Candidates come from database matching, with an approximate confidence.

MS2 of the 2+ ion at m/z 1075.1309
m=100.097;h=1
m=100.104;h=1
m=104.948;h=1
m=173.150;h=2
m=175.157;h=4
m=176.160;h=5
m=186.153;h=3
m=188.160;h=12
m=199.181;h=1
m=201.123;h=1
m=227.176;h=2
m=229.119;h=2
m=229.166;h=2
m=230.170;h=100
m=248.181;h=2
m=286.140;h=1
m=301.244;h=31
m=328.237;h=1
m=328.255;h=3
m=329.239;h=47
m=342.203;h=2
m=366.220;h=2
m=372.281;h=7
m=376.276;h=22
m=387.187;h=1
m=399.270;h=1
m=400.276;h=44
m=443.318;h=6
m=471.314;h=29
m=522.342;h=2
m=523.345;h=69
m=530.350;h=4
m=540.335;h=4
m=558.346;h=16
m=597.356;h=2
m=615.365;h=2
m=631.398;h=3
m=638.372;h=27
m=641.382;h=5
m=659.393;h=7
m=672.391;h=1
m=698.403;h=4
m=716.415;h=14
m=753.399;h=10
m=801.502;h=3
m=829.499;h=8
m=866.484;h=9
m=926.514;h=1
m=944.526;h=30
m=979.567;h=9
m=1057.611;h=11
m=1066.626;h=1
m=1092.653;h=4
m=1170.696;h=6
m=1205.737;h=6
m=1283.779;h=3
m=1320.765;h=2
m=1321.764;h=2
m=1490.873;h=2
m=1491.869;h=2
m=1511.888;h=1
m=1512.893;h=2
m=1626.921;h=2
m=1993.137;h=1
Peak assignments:
376.28  y1
523.35  y2
638.37  y3
753.40  y4
866.48  y5
979.57  y6
1092.65  y7
1205.74  y8
1320.77  y9
1490.87  y11
329.24  b1
400.28  b2
471.31  b3
558.35  b4
659.39  b5
716.42  b6
829.50  b7
944.53  b8
1057.61  b9
1170.70  b10
1283.78  b11
1511.89  b13
1626.92  b14
540.34  b4-H2O
641.38  b5-H2O
698.40  b6-H2O
926.51  b8-H2O
301.24  a1
372.28  a2
443.32  a3
530.35  a4
631.40  a5
801.50  a7
1066.63  prec-NH3++
199.18  LL-CO internal
201.12  ID-CO internal
227.18  LL internal
229.12  ID internal
286.14  GID internal
342.20  IDL internal
387.19  TGID internal
230.17  intact tag
1321.76  y9 isotope
1491.87  y11 isotope
1512.89  b13 isotope
Candidates, best first: {"[TMT6plex]-VAASTGIDLLLLDDFK[TMT6plex]": "99%"}
Mods: a TMT 6/10/11-plex tag on the N-terminus and a TMT 6/10/11-plex tag on K16 | Formula: C93[13C]8H167N19[15N]2O29 | Monoisotopic mass: 2148.2448 Da | Error: +1.2 ppm | Backbone bonds with an ion: 15 of 15 | Source protein: Calcium uniporter protein, mitochondrial (Mcu, Q3UMR5) | Residues: 134-149 | Precursor neutral mass: 2148.247 Da | Residues the ladder does not order: none

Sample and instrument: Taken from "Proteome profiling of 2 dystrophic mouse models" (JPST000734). Material from Mus musculus was analysed. Muscle cryosections lysed in SDS, filter-aided digestion with trypsin, TMT10plex labelling, IPG-IEF pH 3.7-4.9 peptide fractionation; nanoLC C18 with DMSO/formic acid gradient, Q Exactive data-dependent top-5 HCD. Conditions of this sample: strain: C57BL/6 background; material: tibialis anterior muscle; health: mixed: healthy and Duchenne muscular dystrophy models; multiplexed genotypes: wild type, mdx, mdx52 (3 mice each); fraction: IEF fraction 18. Peptides were produced with trypsin as the protease. The instrument in this experiment was Q Exactive; ions were fragmented by HCD.